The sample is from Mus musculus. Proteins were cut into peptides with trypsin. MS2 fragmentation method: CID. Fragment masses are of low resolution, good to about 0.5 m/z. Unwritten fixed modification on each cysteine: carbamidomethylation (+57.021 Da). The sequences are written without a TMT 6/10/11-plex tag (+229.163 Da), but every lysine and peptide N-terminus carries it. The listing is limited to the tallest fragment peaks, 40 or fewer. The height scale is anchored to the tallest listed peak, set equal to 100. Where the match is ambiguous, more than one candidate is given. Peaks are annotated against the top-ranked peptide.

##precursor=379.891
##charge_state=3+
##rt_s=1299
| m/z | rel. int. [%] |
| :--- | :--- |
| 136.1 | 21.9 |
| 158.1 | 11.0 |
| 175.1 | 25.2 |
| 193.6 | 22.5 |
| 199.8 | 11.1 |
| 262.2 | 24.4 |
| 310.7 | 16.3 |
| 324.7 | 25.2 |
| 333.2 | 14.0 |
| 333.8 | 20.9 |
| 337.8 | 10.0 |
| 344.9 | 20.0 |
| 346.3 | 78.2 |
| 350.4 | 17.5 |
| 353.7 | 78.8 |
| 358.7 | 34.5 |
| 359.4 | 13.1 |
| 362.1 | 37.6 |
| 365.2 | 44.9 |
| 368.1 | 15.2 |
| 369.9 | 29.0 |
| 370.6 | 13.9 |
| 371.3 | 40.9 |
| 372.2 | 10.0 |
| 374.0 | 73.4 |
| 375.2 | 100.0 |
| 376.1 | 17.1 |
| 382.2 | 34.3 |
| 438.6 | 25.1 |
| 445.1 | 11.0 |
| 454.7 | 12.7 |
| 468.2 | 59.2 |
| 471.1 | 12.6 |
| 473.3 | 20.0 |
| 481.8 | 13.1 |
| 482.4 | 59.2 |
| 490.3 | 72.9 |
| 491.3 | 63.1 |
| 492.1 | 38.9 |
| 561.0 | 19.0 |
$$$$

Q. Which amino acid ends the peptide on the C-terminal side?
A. R, that is, arginine.

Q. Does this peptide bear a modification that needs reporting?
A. Nope.

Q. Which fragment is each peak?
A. y1 +R at 175.1; y2 +S at 262.2; y3 +L at 375.2; y4 +D at 490.3; b1(2+) +R at 193.6; b3(2+) +VY at 324.7; b4(2+) +D at 382.2; b6(2+) +LS at 482.4; y1-NH3 at 158.1; parent-H2O(3+) at 374.0; imm. Y at 136.1; y3+i at 376.1

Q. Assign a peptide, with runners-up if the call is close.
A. RVYDLSR
Estimated probability: 0.85
Other contenders: RVYDISR - 0.15

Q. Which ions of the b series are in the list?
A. b1, b3, b4 and b6.